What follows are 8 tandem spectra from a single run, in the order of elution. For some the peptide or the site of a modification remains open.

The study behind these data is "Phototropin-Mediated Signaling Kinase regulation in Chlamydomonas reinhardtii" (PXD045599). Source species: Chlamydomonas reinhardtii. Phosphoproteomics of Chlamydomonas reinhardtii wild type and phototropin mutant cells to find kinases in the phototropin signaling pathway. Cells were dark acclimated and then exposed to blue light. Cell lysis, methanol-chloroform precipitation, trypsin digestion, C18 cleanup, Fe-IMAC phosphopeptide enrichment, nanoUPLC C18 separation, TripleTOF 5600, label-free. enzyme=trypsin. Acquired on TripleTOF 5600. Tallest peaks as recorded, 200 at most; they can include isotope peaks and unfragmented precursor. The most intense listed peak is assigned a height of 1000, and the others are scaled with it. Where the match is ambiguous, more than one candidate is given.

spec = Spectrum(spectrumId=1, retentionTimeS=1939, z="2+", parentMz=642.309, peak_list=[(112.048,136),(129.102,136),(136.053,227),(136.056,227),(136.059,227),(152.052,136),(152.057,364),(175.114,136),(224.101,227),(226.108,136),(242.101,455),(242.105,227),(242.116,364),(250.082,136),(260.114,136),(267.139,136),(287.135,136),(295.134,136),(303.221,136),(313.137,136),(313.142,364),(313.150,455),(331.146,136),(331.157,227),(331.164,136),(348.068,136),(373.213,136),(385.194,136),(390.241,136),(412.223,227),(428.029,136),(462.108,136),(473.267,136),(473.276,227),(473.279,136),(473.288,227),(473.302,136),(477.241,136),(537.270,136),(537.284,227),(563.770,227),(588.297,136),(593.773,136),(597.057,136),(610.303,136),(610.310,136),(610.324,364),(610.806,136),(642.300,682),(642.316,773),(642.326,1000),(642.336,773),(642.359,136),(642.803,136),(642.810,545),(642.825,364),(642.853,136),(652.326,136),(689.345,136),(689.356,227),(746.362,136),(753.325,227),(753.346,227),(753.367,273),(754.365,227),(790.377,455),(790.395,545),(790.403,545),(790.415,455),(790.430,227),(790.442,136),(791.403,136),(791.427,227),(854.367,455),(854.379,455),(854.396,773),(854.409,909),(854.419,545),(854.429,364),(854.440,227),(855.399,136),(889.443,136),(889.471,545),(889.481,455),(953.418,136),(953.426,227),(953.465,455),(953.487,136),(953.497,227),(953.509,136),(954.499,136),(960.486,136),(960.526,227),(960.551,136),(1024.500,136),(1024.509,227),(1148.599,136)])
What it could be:
  ASTAVTTDM[Oxidation]SKR	0.90
Matched intensity: 24%; Order not shown by the fragments: A1-T3, T7-D8, S10-R12
Annotation:
* 390.241 = y(3)
* 537.284 = y(4)
* 753.346 = y(6)
* 854.409 = y(7)
* 953.465 = y(8)
* 477.241 = y(8)(2+)
* 1024.509 = y(9)
* 331.164 = b(4)
* 373.213 = y(3)-NH3
* 473.288 = y(4)-CH4SO
* 689.356 = y(6)-CH4SO
* 790.403 = y(7)-CH4SO
* 889.471 = y(8)-CH4SO
* 1148.599 = y(11)-CH4SO
* 242.116 = b(3)-H2O
* 313.150 = b(4)-H2O
* 412.223 = b(5)-H2O
* 642.316 = precursor(2+)

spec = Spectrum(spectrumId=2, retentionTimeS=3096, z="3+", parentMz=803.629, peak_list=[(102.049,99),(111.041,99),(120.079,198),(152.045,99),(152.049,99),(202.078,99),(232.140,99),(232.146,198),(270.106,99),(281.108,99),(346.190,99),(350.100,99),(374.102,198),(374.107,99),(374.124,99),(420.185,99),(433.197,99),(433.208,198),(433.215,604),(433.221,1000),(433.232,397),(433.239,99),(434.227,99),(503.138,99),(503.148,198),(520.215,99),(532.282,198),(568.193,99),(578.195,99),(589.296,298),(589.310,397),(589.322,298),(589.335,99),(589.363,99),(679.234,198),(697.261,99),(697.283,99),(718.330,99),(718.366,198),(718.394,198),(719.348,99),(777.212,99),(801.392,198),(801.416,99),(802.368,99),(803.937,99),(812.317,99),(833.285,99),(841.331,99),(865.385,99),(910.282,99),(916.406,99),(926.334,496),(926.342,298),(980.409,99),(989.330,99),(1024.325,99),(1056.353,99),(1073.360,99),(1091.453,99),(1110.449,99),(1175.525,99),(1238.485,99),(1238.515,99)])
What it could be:
  GPGGS[Phospho]DDEDNFEEDM[Oxidation]EGVSNGR	0.90
Matched intensity: 24%; Order not shown by the fragments: G1-F11, M15-E16, G21-R22
Annotation:
* 232.140 = y(2)
* 346.190 = y(3)
* 433.215 = y(4)
* 532.282 = y(5)
* 589.310 = y(6)
* 865.385 = y(8)
* 433.197 = y(8)(2+)
* 980.409 = y(9)
* 1238.485 = y(11)
* 916.406 = y(9)-CH4SO
* 1091.453 = y(10)-H2O
* 568.193 = b(7)-H3PO4
* 777.212 = b(8)-H2O
* 1073.360 = b(11)-H3PO4
* 120.079 = immonium F

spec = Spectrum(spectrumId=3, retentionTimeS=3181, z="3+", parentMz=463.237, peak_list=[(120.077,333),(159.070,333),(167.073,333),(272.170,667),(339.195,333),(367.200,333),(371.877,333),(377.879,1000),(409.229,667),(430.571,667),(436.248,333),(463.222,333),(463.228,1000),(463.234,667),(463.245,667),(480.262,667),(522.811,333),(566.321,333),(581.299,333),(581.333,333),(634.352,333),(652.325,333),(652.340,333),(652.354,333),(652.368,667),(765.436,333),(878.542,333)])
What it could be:
  SAS[Phospho]PSLLATAHPR	0.80
  SASPS[Phospho]LLATAHPR	0.10
  S[Phospho]ASPSLLATAHPR	0.05
Annotation for the leading candidate:
* 272.170 = y(2)
* 409.229 = y(3)
* 480.262 = y(4)
* 652.354 = y(6)
* 765.436 = y(7)
* 566.321 = y(11)-H3PO4(2+)
* 430.571 = precursor-H3PO4(3+)
* 463.228 = precursor(3+)

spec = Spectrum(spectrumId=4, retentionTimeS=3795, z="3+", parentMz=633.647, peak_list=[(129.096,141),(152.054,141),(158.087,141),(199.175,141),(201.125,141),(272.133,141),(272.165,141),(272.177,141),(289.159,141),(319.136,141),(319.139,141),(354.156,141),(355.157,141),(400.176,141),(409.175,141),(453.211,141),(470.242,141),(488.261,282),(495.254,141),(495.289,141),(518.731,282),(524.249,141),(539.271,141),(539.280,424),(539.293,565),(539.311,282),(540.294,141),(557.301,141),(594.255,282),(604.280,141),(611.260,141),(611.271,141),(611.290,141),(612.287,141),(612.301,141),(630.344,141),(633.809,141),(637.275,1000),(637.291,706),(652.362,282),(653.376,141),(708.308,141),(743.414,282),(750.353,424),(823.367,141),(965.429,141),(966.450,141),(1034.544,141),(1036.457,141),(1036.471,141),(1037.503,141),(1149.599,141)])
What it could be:
  VNDPNAPEQALIPTS[Phospho]PR	0.80
  VNDPNAPEQALIPT[Phospho]SPR	0.10
Annotation for the leading candidate:
* 272.177 = y(2)
* 637.275 = y(5)
* 319.139 = y(5)(2+)
* 750.353 = y(6)
* 611.271 = b(6)
* 965.429 = b(9)
* 1036.471 = b(10)
* 539.293 = y(5)-H3PO4
* 409.175 = b(4)-NH3
* 594.255 = b(6)-NH3
* 539.280 = int. PEQAL
* 637.291 = int. PNAPEQ
* 540.294 = y(5)-H3PO4 iso1

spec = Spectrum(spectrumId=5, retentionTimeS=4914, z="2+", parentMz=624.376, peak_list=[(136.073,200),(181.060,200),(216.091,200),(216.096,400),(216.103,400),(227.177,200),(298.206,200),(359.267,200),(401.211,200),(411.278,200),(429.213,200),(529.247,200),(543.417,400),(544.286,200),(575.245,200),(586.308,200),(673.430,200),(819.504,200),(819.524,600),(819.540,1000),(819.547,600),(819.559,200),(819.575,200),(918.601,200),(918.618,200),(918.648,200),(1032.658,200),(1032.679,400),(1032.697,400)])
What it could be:
  SQNVYLALLVK	0.90
Matched intensity: 31%; Order not shown by the fragments: S1-Q2, Y5-L8, L9-K11
Annotation:
* 359.267 = y(3)
* 819.540 = y(7)
* 918.601 = y(8)
* 1032.658 = y(9)
* 216.096 = b(2)
* 429.213 = b(4)
* 575.245 = b(5)-NH3
* 136.073 = immonium Y

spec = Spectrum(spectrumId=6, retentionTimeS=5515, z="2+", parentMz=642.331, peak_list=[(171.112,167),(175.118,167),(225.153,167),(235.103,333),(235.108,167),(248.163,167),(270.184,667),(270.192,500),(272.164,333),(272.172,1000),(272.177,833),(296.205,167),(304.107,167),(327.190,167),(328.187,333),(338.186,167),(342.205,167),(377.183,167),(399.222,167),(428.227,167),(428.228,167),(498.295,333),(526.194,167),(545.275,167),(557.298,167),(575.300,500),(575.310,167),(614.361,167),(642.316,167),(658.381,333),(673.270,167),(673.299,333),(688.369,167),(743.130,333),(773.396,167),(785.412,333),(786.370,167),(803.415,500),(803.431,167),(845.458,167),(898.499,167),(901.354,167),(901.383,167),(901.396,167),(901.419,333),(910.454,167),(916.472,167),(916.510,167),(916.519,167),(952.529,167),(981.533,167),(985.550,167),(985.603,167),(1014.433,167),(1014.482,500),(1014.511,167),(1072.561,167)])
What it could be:
  LGVLDLFSS[Phospho]PR	0.95
  LGVLDLFS[Phospho]SPR	0.05
Matched intensity: 40%; Order not shown by the fragments: L1-G2, S8-S9
Annotation for the leading candidate:
* 175.118 = y(1)
* 272.172 = y(2)
* 526.194 = y(4)
* 673.270 = y(5)
* 786.370 = y(6)
* 901.383 = y(7)
* 1014.482 = y(8)
* 171.112 = b(2)
* 270.184 = b(3)
* 498.295 = b(5)
* 428.227 = y(4)-H3PO4
* 575.300 = y(5)-H3PO4
* 688.369 = y(6)-H3PO4
* 803.415 = y(7)-H3PO4
* 916.472 = y(8)-H3PO4
* 1072.561 = y(10)-H3PO4
* 328.187 = int. VLD
* 342.205 = int. LDL

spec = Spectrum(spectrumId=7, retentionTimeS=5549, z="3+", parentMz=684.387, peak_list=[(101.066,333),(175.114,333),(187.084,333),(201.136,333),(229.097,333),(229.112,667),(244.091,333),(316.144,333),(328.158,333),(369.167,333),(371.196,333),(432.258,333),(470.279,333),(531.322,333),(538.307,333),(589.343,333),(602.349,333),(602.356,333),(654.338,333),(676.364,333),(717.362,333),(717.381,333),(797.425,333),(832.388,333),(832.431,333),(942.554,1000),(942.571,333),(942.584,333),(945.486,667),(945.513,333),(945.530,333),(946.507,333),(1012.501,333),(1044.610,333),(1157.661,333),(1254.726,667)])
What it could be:
  IEQVPMVPLVLDDAVEGVK	0.90
Matched intensity: 20%; Order not shown by the fragments: I1-Q3, V4-V7, L9-V10, L11-D12, V15-K19
Annotation:
* 531.322 = y(5)
* 602.349 = y(6)
* 717.381 = y(7)
* 945.486 = y(9)
* 1157.661 = y(11)
* 371.196 = b(3)
* 797.425 = b(7)

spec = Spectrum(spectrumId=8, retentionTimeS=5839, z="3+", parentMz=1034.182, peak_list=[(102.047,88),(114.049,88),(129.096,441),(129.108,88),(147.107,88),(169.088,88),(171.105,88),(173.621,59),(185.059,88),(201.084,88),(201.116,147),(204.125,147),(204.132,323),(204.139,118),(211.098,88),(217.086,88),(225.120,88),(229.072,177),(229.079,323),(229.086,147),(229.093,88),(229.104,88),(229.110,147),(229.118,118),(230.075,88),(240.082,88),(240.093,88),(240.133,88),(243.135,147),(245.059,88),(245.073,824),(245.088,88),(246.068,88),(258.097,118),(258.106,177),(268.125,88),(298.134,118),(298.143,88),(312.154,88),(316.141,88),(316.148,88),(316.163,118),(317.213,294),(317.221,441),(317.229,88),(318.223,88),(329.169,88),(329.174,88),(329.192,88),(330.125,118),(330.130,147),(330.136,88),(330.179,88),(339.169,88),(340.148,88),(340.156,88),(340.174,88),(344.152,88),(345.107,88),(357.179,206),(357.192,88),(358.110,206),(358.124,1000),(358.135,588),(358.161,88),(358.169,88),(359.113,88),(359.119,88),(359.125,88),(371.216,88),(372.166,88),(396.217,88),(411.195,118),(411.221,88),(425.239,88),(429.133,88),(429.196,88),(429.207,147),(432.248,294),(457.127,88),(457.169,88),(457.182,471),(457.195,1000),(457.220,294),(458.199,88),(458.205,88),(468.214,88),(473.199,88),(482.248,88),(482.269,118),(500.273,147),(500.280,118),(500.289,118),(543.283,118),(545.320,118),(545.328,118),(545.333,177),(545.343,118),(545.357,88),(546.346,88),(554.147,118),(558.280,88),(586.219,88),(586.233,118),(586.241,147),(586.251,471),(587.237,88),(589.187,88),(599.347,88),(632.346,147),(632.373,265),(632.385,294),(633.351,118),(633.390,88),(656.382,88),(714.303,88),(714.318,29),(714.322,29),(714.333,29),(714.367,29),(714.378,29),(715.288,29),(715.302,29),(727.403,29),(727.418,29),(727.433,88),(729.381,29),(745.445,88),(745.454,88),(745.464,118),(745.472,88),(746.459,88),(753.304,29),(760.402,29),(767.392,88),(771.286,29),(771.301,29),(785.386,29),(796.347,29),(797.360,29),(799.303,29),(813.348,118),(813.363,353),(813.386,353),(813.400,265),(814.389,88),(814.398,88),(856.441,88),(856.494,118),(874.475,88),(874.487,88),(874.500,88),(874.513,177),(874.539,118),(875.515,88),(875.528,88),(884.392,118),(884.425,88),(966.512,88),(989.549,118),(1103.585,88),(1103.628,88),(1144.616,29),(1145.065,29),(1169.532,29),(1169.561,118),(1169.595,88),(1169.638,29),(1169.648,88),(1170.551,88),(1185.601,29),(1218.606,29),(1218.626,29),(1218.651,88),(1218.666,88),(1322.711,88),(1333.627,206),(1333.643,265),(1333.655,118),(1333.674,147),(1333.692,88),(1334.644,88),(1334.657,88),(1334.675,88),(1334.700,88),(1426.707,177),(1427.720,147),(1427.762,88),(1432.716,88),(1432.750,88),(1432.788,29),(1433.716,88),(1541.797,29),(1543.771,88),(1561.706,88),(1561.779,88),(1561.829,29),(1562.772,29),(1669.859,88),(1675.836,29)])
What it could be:
  [Acetyl]-ADEVEQVAEGVKELEVDDNDELSLDLGK	0.90
Matched intensity: 28%; Order not shown by the fragments: A1-D2, E9-V11, K12-L14, E15-V16, D18-D20, G27-K28
Annotation:
* 204.132 = y(2)
* 317.221 = y(3)
* 432.248 = y(4)
* 545.328 = y(5)
* 632.373 = y(6)
* 745.445 = y(7)
* 874.487 = y(8)
* 1218.606 = y(11)
* 1333.627 = y(12)
* 1561.706 = y(14)
* 229.079 = b(2)
* 358.124 = b(3)
* 457.195 = b(4)
* 586.233 = b(5)
* 714.303 = b(6)
* 813.363 = b(7)
* 884.392 = b(8)
* 1169.532 = b(11)
* 884.425 = b(16)(2+)
* 727.433 = y(7)-H2O
* 856.494 = y(8)-H2O
* 543.283 = y(10)-H2O(2+)
* 1185.601 = y(22)-NH3(2+)
* 796.347 = b(7)-NH3
* 201.084 = a(2)
* 330.130 = a(3)
* 429.196 = a(4)
* 258.106 = int. AEG
* 316.148 = int. SLD
* 339.169 = int. VEQ-H2O
* 340.148 = int. EVE-H2O
* 345.107 = int. DDN
* 357.179 = int. VEQ
* 358.161 = int. EVE
* 359.119 = int. NDE
* 500.273 = int. KELE
* 318.223 = y(3) iso1
* 458.199 = b(4) iso1
* 587.237 = b(5) iso1